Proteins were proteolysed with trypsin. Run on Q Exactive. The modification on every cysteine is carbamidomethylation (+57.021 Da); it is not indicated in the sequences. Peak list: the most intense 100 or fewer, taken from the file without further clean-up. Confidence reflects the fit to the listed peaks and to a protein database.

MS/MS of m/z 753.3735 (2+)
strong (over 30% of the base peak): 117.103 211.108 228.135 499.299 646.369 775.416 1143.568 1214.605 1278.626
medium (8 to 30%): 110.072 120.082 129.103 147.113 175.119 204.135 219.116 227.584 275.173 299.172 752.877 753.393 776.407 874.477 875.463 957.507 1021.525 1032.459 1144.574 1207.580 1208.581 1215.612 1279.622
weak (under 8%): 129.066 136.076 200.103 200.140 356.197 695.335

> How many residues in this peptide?
The peptide is 14 residues long.

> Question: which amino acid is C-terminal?
Arginine, written R.

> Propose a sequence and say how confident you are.
VQAGEM[Oxidation]VEFPGGIR [secure, 99%]

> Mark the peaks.
120.082 [imm F], 129.066 [internal AG], 175.119 [y1], 200.103 [internal QA], 200.140 [a2], 211.108 [b2-NH3], 228.135 [b2], 299.172 [b3], 356.197 [b4], 499.299 [y5], 646.369 [y6], 695.335 [y13-NH3^2], 775.416 [y7], 874.477 [y8], 1021.525 [y9], 1207.580 [y11], 1208.581 [y11+i], 1278.626 [y12], 1279.622 [y12+i]